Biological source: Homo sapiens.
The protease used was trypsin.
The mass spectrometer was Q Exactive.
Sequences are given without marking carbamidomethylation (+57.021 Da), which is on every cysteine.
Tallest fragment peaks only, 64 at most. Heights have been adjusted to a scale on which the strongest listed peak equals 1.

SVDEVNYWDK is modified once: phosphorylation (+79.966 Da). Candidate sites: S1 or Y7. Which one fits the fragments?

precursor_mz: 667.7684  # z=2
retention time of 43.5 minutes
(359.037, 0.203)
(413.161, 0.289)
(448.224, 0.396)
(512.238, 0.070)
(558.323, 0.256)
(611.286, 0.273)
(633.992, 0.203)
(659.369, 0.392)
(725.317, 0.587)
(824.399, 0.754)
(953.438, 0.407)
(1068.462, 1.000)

site: S1 | peptide: S[Phospho]VDEVNYWDK. Localization to S1 is in line with y5 at 725.317, y6 at 824.399 and y8 at 1068.462; localization to Y7 is not.

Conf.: firm
Annotation:
b4-H3PO4: 413.161
y3: 448.224
b5-H3PO4: 512.238
y4: 611.286
y5: 725.317
y6: 824.399
y7: 953.438
y8: 1068.462